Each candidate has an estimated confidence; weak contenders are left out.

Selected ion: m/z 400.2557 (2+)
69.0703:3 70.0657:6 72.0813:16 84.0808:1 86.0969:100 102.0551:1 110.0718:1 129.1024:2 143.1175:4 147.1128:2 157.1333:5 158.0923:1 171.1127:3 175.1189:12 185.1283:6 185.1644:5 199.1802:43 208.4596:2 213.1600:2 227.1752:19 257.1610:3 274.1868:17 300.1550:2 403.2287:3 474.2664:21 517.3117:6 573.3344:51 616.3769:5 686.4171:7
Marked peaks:
ion	m/z
y1 +R	175.12
y2 +V	274.19
y3 +E	403.23
y4 +A	474.27
y5 +V	573.33
y6 +L	686.42
b2 +IL	227.18
y1-17	158.09
y2-17	257.16
a2	199.18
internal VA-28	143.12
internal VA	171.11
internal LV-28	185.16
internal LV	213.16
internal VAE	300.16
imm(V)	72.08
imm(L/I)	86.10
imm(E)	102.06
Likeliest peptide: ILVAEVR
Estimated confidence: 0.99
Modifications: none; Monoisotopic mass: 798.4963 Da; Mass error: +0.6 ppm; Bond coverage: 6 of 6; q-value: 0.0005; Order not shown by the fragments: none

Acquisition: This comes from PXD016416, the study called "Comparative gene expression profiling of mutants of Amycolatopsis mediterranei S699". The material is from Amycolatopsis mediterranei S699. Sample conditions: material: cells. For digestion, trypsin was used. Which instrument? Q Exactive.